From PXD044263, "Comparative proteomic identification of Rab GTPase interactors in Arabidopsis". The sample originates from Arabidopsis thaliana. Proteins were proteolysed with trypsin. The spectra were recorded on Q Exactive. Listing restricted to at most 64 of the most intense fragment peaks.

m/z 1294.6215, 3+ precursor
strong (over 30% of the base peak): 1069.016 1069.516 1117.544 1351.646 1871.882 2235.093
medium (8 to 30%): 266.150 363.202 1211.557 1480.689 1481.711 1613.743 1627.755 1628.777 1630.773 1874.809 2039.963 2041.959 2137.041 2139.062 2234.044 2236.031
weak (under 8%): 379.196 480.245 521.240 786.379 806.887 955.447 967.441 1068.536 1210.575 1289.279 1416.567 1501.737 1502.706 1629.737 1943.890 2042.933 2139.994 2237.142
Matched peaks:
m/z 955.447: y7
m/z 1068.536: y8
m/z 1351.646: y11
m/z 1480.689: y12
m/z 1627.755: y13
m/z 1871.882: y15
m/z 2039.963: y17
m/z 2137.041: y18
m/z 1069.016: y18²⁺
m/z 2234.044: y19
m/z 1117.544: y19²⁺
m/z 379.196: b4-NH3
m/z 480.245: b5-NH3
m/z 967.441: b10-H2O
m/z 1210.575: b12-H2O
m/z 1211.557: b12-NH3
m/z 1501.737: b14-H2O
m/z 1502.706: b14-NH3
m/z 1630.773: b15-H2O
m/z 266.150: int. PPA
m/z 363.202: int. PPPA
m/z 521.240: int. PFFE
m/z 1069.516: y18²⁺ iso1
Rank 1: QPIGTSAQSDKDYKEPPPAPFFEPGELSSWSFWR
Estimated probability: 90%
Mods: none
Formula: C180H253N43O54
Intensity explained: 73%
Bonds covered: 9 of 33
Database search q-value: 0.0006
Protein: Aquaporin PIP1-1 (PIP1-1, P61837)
Protein positions: 19-52
Protein's organism: Arabidopsis thaliana